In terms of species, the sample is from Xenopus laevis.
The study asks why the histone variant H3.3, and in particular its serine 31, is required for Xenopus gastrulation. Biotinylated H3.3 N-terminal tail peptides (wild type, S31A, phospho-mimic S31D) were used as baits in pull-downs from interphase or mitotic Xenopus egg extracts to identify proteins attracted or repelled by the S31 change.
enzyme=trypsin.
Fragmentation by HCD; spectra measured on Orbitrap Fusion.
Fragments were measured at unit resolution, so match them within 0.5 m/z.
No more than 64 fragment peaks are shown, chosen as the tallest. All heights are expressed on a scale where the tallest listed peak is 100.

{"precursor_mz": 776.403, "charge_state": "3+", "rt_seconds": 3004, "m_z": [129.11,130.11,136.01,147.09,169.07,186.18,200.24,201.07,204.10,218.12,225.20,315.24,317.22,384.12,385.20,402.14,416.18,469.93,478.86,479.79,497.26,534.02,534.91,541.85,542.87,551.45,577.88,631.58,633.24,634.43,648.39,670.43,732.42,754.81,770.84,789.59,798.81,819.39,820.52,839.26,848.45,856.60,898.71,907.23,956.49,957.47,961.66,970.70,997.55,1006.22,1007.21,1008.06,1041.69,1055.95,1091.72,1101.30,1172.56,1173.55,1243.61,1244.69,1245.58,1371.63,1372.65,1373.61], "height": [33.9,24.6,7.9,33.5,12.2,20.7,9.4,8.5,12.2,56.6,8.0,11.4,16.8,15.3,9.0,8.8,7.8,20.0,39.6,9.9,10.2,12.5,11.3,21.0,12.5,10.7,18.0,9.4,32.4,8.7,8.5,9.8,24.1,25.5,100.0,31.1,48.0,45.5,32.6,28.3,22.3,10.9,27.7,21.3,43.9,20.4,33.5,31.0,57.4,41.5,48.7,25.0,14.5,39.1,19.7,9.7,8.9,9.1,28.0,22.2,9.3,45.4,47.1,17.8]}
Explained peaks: 129.11 y1-H2O, 147.09 y1, 169.07 b2-H2O, 218.12 y2, 315.24 b3, 317.22 y3, 384.12 b4-H2O, 402.14 b4, 478.86 y10 2+, 497.26 b5-H2O, 551.45 b10 2+, 577.88 b11-H2O 2+, 633.24 y7, 634.43 y7 13C, 732.42 y8, 754.81 b14 2+, 789.59 b15-H2O 2+, 798.81 y16 2+ or b15 2+, 819.39 y9, 856.60 y17 2+, 898.71 b17 2+, 907.23 y18 2+, 956.49 y10, 957.47 y10 13C, 961.66 b19-H2O 2+, 970.70 b19 2+, 1006.22 b20 2+, 1007.21 y20 2+, 1055.95 b21 2+, 1172.56 b11, 1243.61 b12, 1244.69 b12 13C, 1371.63 b13, 1372.65 b13 13C
Call: [Acetyl]-SGQSITDRITAAQHSVTGSAVAK
Match probability: 99%
Mods: acetylation on the N-terminus
Chemical formula: C96H163N31O36
Theoretical neutral mass: 2326.1877 Da
Backbone bonds with an ion: 16 of 22
Neutral mass: 2326.187 Da
Residues the ladder does not order: S1-Q3, D7-T10, G18-S19